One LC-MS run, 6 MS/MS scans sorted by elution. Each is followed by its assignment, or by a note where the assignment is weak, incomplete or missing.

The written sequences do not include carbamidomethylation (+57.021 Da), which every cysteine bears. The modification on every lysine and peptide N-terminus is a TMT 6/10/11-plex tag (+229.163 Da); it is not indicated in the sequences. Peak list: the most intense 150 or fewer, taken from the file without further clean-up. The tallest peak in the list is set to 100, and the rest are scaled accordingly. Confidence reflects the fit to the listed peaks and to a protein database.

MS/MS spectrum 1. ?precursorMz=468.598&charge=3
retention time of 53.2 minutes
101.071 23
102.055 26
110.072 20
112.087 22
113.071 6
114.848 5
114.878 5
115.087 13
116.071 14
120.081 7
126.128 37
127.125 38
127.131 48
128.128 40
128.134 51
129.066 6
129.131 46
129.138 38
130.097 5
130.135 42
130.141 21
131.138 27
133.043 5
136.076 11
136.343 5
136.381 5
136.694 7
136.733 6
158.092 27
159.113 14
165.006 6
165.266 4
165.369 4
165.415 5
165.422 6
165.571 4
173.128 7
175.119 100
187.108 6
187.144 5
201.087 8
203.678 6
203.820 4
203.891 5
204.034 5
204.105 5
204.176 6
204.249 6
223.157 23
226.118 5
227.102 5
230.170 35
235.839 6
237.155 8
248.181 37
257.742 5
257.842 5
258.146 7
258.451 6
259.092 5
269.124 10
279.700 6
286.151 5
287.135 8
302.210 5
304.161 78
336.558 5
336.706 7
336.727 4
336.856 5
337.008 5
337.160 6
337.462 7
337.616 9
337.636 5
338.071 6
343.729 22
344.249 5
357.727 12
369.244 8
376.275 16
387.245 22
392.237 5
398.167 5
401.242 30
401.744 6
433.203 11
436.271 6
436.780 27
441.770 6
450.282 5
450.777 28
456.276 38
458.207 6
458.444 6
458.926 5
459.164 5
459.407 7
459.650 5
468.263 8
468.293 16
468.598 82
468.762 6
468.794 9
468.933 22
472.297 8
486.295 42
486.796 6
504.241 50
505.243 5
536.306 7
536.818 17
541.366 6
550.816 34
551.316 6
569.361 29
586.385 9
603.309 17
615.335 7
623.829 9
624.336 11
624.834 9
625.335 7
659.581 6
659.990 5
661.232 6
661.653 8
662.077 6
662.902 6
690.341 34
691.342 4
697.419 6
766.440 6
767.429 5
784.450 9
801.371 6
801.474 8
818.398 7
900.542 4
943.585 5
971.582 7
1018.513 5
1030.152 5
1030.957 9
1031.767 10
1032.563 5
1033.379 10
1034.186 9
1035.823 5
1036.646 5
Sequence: RSLQSVAEER
Confidence: secure
Formula: C55[13C]4H103N18[15N]O20
From protein: Large ribosomal subunit protein eL15 (Rpl15, Q9CZM2)
Residues: 96-105
Explained peaks: 175.12 [y1], 468.60 [precursor+++], 304.16 [y2], 128.13 [reporter], 504.24 [y4], 127.13 [reporter], 129.13 [reporter], 486.30 [b7++], 130.14 [reporter], 128.13 [reporter], 129.14 [reporter], 127.13 [reporter], 456.28 [b2-NH3], 126.13 [reporter], 230.17 [whole tag], 550.82 [b8++], 690.34 [y6], 401.24 [b5++], 569.36 [b3-NH3], 450.78 [b6++], 158.09 [y1-NH3], 131.14 [reporter], 102.06 [imm(E)], 101.07 [imm(Q)], 112.09 [imm(R-NH3)], 468.93 [precursor+++ M+1], 130.14 [reporter], 603.31 [y5], 159.11 [int(SV-CO)], 357.73 [b4++], 433.20 [y3], 586.39 [b3], 784.45 [b5-NH3], 287.14 [y2-NH3], 201.09 [int(AE)], 237.16 [b2++], 801.47 [b5], 818.40 [y7], 971.58 [b7], 615.34 [b9++], 258.15 [int(SVA)], 187.11 [int(SV)], 551.32 [b8++ M+1], 801.37 [y7-NH3], 697.42 [b4-NH3], 337.16 [y6-NH3++], 486.80 [b7++ M+1], 401.74 [b5++ M+1], 441.77 [b6-H2O++], 505.24 [y4 M+1], 259.09 [int(EE)], 286.15 [y2-H2O], 1018.51 [y9], 392.24 [b5-H2O++], 943.59 [a7], 900.54 [b6], 691.34 [y6 M+1]

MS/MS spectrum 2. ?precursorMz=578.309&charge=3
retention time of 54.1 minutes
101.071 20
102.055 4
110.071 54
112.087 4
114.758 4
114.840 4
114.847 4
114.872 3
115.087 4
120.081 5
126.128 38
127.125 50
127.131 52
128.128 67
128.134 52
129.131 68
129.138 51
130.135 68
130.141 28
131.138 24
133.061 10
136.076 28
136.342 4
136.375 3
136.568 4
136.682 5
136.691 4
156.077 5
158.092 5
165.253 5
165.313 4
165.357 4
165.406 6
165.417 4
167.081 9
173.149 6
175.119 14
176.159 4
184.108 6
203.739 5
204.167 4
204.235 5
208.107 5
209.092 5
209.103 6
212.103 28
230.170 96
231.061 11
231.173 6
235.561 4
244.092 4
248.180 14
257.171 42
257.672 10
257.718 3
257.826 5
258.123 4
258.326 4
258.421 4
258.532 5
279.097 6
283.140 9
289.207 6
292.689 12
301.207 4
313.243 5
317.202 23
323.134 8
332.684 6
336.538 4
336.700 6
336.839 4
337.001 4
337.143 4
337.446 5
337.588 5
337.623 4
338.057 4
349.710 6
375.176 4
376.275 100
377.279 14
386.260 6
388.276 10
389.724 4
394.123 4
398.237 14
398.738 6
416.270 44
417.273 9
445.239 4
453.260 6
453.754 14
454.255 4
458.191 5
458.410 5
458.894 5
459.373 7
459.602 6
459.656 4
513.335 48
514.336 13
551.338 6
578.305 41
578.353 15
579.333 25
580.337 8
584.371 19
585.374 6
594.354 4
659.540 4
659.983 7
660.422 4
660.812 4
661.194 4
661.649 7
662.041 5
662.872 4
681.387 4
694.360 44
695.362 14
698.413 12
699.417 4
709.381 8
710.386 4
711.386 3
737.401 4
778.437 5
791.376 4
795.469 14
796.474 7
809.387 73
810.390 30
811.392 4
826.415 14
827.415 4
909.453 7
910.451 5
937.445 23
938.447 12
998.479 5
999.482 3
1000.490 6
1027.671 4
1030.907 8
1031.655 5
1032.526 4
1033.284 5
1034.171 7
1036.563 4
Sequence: SVYDDQPNAHK picked at isotope +1
Confidence: probable
Formula: C70[13C]8H120N18[15N]2O24
Explained peaks: 376.28 [y1], 230.17 [whole tag], 809.39 [b5], 129.13 [reporter], 130.14 [reporter], 128.13 [reporter], 110.07 [imm(H)], 128.13 [reporter], 127.13 [reporter], 129.14 [reporter], 127.13 [reporter], 513.34 [y2], 416.27 [b2], 694.36 [b4], 257.17 [y2++], 126.13 [reporter], 810.39 [b5 M+1], 212.10 [int(PN)], 136.08 [imm(Y)], 130.14 [reporter], 131.14 [reporter], 317.20 [b1], 937.45 [b6], 101.07 [imm(Q)], 584.37 [y3], 795.47 [y5], 398.24 [y5++], 453.75 [y6-NH3++], 377.28 [y1 M+1], 695.36 [b4 M+1], 514.34 [y2 M+1], 938.45 [b6 M+1], 698.41 [y4], 292.69 [y3++], 231.06 [int(DD)], 257.67 [y2++ M+1], 388.28 [a2], 283.14 [int(PNA)], 417.27 [b2 M+1], 909.45 [a6], 796.47 [y5 M+1], 231.17 [whole tag M+1], 184.11 [int(PN-CO)], 209.10 [int(AH)], 349.71 [y4++], 551.34 [a3], 279.10 [int(YD)], 585.37 [y3 M+1], 289.21 [a1], 398.74 [y5++ M+1], 778.44 [y5-NH3], 910.45 [a6 M+1], 699.42 [y4 M+1], 681.39 [y4-NH3], 244.09 [int(DQ)], 454.26 [y6-NH3++ M+1], 394.12 [int(YDD)], 791.38 [b5-H2O], 389.72 [y5-NH3++], 811.39 [b5 M+2]

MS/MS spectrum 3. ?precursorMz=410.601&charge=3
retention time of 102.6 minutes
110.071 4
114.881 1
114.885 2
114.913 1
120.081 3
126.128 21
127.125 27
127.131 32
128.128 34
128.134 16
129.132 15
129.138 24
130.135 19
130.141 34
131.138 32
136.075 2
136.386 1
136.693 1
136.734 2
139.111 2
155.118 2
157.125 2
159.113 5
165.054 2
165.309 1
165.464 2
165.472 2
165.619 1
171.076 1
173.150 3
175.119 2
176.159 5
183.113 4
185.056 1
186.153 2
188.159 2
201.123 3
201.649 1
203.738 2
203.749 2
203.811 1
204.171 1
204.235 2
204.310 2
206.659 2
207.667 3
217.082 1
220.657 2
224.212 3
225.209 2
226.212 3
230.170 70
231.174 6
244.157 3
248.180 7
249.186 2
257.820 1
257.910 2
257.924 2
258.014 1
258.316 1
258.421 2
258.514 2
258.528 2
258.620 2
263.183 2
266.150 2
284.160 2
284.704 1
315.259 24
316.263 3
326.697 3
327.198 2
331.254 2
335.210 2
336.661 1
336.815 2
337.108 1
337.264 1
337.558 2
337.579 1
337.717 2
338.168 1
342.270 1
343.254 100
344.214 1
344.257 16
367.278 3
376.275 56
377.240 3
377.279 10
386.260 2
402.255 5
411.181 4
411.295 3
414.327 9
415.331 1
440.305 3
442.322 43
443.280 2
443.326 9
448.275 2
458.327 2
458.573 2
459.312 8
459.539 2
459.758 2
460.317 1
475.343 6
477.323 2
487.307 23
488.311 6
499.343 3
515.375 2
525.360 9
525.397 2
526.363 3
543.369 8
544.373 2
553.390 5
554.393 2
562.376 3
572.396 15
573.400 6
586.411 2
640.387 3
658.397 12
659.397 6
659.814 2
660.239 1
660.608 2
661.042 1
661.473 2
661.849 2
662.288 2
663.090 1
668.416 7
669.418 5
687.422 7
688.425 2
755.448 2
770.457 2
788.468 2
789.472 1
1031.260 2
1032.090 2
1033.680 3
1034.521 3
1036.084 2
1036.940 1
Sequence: LPLDSVK
Confidence: favoured
Explained peaks: 343.25 [b1], 230.17 [whole tag], 376.28 [y1], 130.14 [reporter], 128.13 [reporter], 127.13 [reporter], 131.14 [reporter], 127.13 [reporter], 315.26 [a1], 129.14 [reporter], 126.13 [reporter], 130.14 [reporter], 344.26 [b1 M+1], 128.13 [reporter], 129.13 [reporter], 377.28 [y1 M+1], 668.42 [b4], 231.17 [whole tag M+1], 475.34 [y2], 669.42 [b4 M+1], 553.39 [b3], 316.26 [a1 M+1], 562.38 [y3], 440.31 [b2], 554.39 [b3 M+1], 525.40 [a3], 755.45 [b5]

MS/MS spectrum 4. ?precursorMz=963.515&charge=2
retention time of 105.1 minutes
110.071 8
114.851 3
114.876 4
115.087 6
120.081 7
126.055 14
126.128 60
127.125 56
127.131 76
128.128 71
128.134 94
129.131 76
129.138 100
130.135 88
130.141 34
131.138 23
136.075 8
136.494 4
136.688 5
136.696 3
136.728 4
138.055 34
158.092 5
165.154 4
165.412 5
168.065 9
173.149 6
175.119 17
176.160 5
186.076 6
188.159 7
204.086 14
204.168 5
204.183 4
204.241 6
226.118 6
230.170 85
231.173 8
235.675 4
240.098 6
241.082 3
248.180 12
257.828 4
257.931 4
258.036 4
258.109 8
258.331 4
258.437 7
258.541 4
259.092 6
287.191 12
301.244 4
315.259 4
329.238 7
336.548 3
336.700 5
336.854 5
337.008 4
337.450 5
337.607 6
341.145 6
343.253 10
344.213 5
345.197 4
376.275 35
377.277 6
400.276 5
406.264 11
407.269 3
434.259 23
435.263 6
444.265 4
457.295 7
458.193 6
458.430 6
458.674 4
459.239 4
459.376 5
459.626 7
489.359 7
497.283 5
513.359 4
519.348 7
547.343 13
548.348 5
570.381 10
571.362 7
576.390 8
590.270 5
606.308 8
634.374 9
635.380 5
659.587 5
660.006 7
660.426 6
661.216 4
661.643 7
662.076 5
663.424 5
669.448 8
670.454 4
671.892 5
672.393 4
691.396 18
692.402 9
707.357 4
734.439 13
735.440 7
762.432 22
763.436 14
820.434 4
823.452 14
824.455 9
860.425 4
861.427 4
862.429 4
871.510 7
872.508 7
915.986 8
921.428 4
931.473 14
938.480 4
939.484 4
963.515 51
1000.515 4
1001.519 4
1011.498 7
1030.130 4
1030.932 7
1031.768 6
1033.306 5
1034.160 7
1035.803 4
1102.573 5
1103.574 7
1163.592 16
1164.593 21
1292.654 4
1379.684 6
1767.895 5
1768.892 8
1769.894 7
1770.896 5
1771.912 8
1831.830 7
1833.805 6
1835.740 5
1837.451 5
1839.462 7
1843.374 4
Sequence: GFLSGAPQDCSSLK picked at isotope +1
Confidence: secure
Formula: C78[13C]8H139N19[15N]2O26S
From protein: Receptor-interacting serine/threonine-protein kinase 2 (Ripk2, P58801)
Residues: 370-383
Explained peaks: 129.14 [reporter], 128.13 [reporter], 130.14 [reporter], 230.17 [whole tag], 127.13 [reporter], 129.13 [reporter], 128.13 [reporter], 126.13 [reporter], 127.13 [reporter], 376.28 [y1], 130.14 [reporter], 434.26 [b2], 131.14 [reporter], 762.43 [b6], 1164.59 [y8 M+1], 691.40 [b5], 1163.59 [y8], 823.45 [y5], 763.44 [b6 M+1], 547.34 [b3], 734.44 [a6], 287.19 [b1], 406.26 [a2], 634.37 [b4], 824.46 [y5 M+1], 692.40 [b5 M+1], 231.17 [whole tag M+1], 576.39 [y3], 1103.57 [b9 M+1], 489.36 [y2], 120.08 [imm(F)], 735.44 [a6 M+1], 519.35 [a3], 377.28 [y1 M+1], 226.12 [int(GAP)], 435.26 [b2 M+1], 341.15 [int(PQD)], 548.35 [b3 M+1], 663.42 [y4], 635.38 [b4 M+1], 1102.57 [b9], 938.48 [y6], 939.48 [y6 M+1], 407.27 [a2 M+1]

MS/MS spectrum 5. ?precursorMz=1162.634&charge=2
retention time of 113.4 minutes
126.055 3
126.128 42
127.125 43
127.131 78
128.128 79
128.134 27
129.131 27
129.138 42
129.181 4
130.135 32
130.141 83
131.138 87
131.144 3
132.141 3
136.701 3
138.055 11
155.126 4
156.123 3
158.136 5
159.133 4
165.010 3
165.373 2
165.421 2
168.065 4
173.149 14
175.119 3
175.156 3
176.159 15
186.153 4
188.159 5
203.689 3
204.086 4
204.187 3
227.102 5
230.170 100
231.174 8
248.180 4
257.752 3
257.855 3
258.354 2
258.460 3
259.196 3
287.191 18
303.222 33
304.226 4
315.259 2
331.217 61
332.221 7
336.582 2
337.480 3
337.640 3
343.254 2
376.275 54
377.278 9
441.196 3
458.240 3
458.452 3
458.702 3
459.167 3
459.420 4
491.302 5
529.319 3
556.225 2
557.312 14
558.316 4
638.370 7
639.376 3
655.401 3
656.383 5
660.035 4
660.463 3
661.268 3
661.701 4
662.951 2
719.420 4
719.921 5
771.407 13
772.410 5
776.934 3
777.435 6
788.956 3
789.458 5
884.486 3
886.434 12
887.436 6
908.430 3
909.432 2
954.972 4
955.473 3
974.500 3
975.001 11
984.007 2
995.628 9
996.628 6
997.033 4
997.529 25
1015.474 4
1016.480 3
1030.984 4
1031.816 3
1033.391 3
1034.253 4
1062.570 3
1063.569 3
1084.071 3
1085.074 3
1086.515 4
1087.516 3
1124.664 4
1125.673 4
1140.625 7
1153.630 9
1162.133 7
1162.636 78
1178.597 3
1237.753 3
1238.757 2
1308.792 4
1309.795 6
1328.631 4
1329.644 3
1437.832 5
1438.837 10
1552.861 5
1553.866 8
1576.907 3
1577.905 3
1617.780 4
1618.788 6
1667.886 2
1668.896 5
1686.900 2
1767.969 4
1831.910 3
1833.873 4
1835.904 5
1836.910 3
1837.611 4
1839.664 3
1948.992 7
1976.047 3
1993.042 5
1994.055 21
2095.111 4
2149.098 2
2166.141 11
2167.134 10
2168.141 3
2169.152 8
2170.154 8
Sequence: TPEVDDEALEKFDK picked at isotope +1
Confidence: secure
Formula: C95[13C]12H170N19[15N]3O34
From protein: Beta-lactoglobulin (LGB, P02754)
Residues: 141-154
Explained peaks: 230.17 [whole tag], 131.14 [reporter], 130.14 [reporter], 128.13 [reporter], 1162.64 [precursor++ M+1], 127.13 [reporter], 331.22 [b1], 376.28 [y1], 127.13 [reporter], 129.14 [reporter], 126.13 [reporter], 303.22 [a1], 130.14 [reporter], 128.13 [reporter], 129.13 [reporter], 997.53 [y13++ M+1], 1994.06 [y13 M+1], 557.31 [b3], 771.41 [b5], 886.43 [b6], 975.00 [b13++ M+1], 1438.84 [y8 M+1], 1153.63 [precursor-NH3++], 995.63 [y4], 377.28 [y1 M+1], 1553.87 [y9 M+1], 231.17 [whole tag M+1], 1162.13 [precursor++], 332.22 [b1 M+1], 638.37 [y3], 996.63 [y4 M+1], 777.44 [y9++ M+1], 1309.80 [y7 M+1], 887.44 [b6 M+1], 1552.86 [y9], 491.30 [y2], 772.41 [b5 M+1], 1668.90 [y10 M+1], 656.38 [b4], 1993.04 [y13], 719.92 [y8++ M+1], 1437.83 [y8], 1015.47 [b7], 719.42 [y8++], 997.03 [y13++], 1308.79 [y7], 1124.66 [y5], 304.23 [a1 M+1], 558.32 [b3 M+1], 1328.63 [b10], 1086.52 [b8], 1125.67 [y5 M+1], 132.14 [reporter M+1], 1329.64 [b10 M+1], 441.20 [int(PEVD)], 1237.75 [y6], 974.50 [b13++], 776.93 [y9++], 1016.48 [b7 M+1], 639.38 [y3 M+1], 529.32 [a3], 131.14 [reporter], 1087.52 [b8 M+1], 1667.89 [y10], 556.23 [int(PEVDD)], 1238.76 [y6 M+1]

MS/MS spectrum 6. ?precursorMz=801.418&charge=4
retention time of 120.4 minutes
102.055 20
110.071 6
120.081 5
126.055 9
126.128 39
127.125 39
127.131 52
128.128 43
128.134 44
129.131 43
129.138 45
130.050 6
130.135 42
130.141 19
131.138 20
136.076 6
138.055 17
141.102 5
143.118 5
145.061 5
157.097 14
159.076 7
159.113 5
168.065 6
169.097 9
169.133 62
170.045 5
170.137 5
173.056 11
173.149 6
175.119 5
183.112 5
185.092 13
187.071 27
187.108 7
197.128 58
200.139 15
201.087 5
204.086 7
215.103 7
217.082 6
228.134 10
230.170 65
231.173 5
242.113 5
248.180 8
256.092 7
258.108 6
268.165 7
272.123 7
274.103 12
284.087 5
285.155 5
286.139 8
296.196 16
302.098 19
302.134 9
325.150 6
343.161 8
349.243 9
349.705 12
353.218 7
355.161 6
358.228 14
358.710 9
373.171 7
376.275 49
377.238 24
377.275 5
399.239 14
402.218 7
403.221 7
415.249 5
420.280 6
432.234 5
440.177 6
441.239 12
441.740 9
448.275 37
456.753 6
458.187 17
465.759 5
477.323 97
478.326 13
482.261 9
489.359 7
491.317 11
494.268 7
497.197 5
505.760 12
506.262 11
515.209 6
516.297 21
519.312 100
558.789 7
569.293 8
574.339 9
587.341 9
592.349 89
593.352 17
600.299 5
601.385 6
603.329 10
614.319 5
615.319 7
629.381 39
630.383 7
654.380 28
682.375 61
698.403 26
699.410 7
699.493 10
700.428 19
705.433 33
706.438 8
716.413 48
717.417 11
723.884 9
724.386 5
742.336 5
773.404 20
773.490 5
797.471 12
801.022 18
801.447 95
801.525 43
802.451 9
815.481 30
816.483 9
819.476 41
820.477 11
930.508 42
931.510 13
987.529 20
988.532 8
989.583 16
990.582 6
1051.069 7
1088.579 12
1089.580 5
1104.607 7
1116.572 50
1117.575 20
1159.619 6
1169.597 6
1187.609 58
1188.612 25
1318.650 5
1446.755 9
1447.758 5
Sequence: QGTLSVDGEAPVVGESPSGTDGLNLDTK picked at isotope +1
Confidence: secure
Formula: C130[13C]8H227N33[15N]2O51
From protein: Agrin (Agrn, A2ASQ1)
Residues: 1347-1374
Explained peaks: 477.32 [y2], 592.35 [y3], 230.17 [whole tag], 169.13 [int(PV-CO)], 1187.61 [b10], 197.13 [int(PV)], 127.13 [reporter], 1116.57 [b9], 376.28 [y1], 716.41 [b5], 129.14 [reporter], 128.13 [reporter], 128.13 [reporter], 129.13 [reporter], 130.14 [reporter], 930.51 [b7], 819.48 [y5], 126.13 [reporter], 127.13 [reporter], 629.38 [b4], 705.43 [y4], 815.48 [b6], 187.07 [int(GE)], 698.40 [b5-H2O], 1188.61 [b10 M+1], 516.30 [b3], 102.06 [imm(E)], 987.53 [b8], 131.14 [reporter], 1117.58 [b9 M+1], 130.14 [reporter], 302.10 [int(DGE)], 458.19 [int(PSGTD)], 593.35 [y3 M+1], 989.58 [y7], 296.20 [int(PVV)], 200.14 [int(LN-CO)], 358.23 [b1], 157.10 [int(VG)], 931.51 [b7 M+1], 185.09 [int(SP)], 478.33 [y2 M+1], 274.10 [int(GES)], 1088.58 [a9], 797.47 [b6-H2O], 820.48 [y5 M+1], 173.06 [int(DG)], 717.42 [b5 M+1], 603.33 [y9++], 228.13 [int(LN)], 169.10 [int(AP)], 723.88 [y12++], 302.13 [int(SVD)], 574.34 [y3-H2O], 482.26 [int(PVVGE)], 816.48 [b6 M+1], 1446.76 [y12], 343.16 [int(NLD)], 706.44 [y4 M+1], 988.53 [b8 M+1], 286.14 [int(VGE)], 569.29 [int(PVVGES)], 1104.61 [y8], 373.17 [int(VGES)], 272.12 [int(VDG)], 256.09 [int(GES-H2O)], 630.38 [b4 M+1], 268.17 [int(APV)], 215.10 [int(VD)], 353.22 [y4++], 699.41 [b5-H2O M+1], 159.08 [int(GT)], 187.11 [int(SV)], 601.39 [a4], 1169.60 [b10-H2O], 1159.62 [a10], 355.16 [int(GEAP)], 990.58 [y7 M+1], 217.08 [int(ES)], 258.11 [int(GEA)], 515.21 [int(PSGTDG)], 170.14 [int(PV-CO) M+1], 1089.58 [a9 M+1], 141.10 [int(AP-CO)], 377.28 [y1 M+1], 284.09 [int(DGE-H2O)], 1447.76 [y12 M+1], 201.09 [int(EA)], 415.25 [b2], 145.06 [int(SG)], 242.11 [int(PSG)], 724.39 [y12++ M+1], 231.17 [whole tag M+1], 285.16 [int(GLN)], 159.11 [int(SV-CO)]

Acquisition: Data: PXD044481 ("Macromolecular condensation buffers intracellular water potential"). organism=Mus musculus. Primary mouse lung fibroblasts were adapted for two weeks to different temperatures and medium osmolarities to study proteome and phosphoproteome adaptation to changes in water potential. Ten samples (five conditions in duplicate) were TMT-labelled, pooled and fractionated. The protease here was trypsin. The spectra come from Q Exactive, and fragmentation was by HCD.